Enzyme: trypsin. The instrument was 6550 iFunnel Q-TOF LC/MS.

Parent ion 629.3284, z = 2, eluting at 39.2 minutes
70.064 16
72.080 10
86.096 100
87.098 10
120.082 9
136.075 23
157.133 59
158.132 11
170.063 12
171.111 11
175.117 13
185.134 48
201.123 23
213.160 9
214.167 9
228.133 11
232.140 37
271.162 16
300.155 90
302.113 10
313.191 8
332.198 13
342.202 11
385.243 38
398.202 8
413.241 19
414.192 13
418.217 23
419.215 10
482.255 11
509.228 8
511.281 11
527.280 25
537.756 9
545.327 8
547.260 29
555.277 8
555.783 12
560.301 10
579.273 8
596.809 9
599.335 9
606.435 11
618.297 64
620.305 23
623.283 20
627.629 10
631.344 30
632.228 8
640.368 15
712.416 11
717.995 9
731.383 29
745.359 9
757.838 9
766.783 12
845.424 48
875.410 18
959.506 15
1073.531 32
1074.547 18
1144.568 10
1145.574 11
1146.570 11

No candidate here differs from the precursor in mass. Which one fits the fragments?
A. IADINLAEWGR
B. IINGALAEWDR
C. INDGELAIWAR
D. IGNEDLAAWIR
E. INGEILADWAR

A = IADINLAEWGR. b and y ion matches: 13 for A, 2 for B, 4 for C, 5 for D and 9 for E.

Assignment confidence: 99%
Peak annotations: L/I immonium (86.096) | L/I immonium iso1 (87.098) | a2 (157.133) | y1 (175.117) | internal IN (228.133) | y2 (232.140) | b3 (300.155) | a4 (385.243) | b4 (413.241) | y3 (418.217) | b5 (527.280) | y4 (547.260) | y5 (618.297) | b6 (640.368) | y6 (731.383) | y7 (845.424) | y9 (1073.531) | y10 (1144.568) | y10 iso1 (1145.574) | y10 iso2 (1146.570)